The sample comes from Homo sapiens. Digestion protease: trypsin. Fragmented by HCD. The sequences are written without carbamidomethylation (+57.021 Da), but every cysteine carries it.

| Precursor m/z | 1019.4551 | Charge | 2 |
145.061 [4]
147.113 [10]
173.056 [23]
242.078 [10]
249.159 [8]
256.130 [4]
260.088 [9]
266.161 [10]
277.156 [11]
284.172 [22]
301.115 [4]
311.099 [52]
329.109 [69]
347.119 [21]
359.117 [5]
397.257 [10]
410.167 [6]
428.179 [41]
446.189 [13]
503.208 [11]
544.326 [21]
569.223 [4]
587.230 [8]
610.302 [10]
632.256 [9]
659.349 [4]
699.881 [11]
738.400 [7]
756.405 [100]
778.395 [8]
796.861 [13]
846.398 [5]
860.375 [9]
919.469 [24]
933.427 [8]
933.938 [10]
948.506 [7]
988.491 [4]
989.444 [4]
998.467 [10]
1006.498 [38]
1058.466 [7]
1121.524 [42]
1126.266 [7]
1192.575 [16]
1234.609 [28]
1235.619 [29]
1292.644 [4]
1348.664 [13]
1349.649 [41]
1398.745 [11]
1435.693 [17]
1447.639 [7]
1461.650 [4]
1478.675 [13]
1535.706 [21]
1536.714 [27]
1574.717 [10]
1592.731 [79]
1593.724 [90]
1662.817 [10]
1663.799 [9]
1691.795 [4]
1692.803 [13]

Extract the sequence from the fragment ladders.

Charge 2+ and m/z 1019.4551 put the neutral mass of the precursor at 2036.896 Da.

y ions: C-terminus first, starting mass water plus a proton (19.018):
y1 147.113: +128.095 = K
y2 284.172: +137.059 = H
y3 397.257: +113.085 = L/I
y4 544.326: +147.069 = F
y5 659.349: +115.023 = D
y6 756.405: +97.056 = P
y7 919.469: +163.064 = Y
y8 1006.498: +87.029 = S
y9 1121.524: +115.026 = D
y10 1234.609: +113.085 = L/I
y11 1349.649: +115.040 = D
y12 1478.675: +129.026 = E
y13 1535.706: +57.031 = G
y14 1592.731: +57.025 = G
y15 1691.795: +99.064 = V
Between the last y ion and the whole peptide (MH+): 346.11 = a gap that could be C(+57.02) + W

b series, read from the N-terminus, starting from a proton (1.007):
b 173.056: +172.049 = a gap that could be D + G
b 260.088: +87.032 = S
b 347.119: +87.031 = S
b 446.189: +99.070 = V
b 503.208: +57.019 = G

Sequence with mass gaps: {172.049}SSVGGEDLDSYPDFLHK. L is written for L/I.

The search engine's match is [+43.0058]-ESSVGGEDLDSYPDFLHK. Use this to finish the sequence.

172.049 Da is [+43.0058]-E, whose residues add up to 172.048.
Peptide mass: 2036.896 Da (calculated).

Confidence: 99%
Fragment annotation:
- y_1 +K, 147.113
- y_2 +H, 284.172
- y_3 +L, 397.257
- y_4 +F, 544.326
- y_5 +D, 659.349
- y_6 +P, 756.405
- y_7 +Y, 919.469
- y_8 +S, 1006.498
- y_9 +D, 1121.524
- y_10 +L, 1234.609
- y_11 +D, 1349.649
- y_12 +E, 1478.675
- y_13 +G, 1535.706
- y_14 +G, 1592.731
- y_14^2, 796.861
- y_15 +V, 1691.795
- y_15^2, 846.398
- y_17^2 +SS, 933.427
- b_1 +[+43.0058]-E, 173.056
- b_2 +S, 260.088
- b_3 +S, 347.119
- b_4 +V, 446.189
- b_5 +G, 503.208
- y_2-18, 266.161
- y_6-18, 738.400
- y_8-18, 988.491
- y_12-17, 1461.650
- y_14-18, 1574.717
- b_2-18, 242.078
- b_3-18, 329.109
- b_4-18, 428.179
- a_1, 145.061
- internal GGED, 359.117
- internal PDFLH, 610.302
- y_10+i, 1235.619
- y_13+i, 1536.714
- y_14+i, 1593.724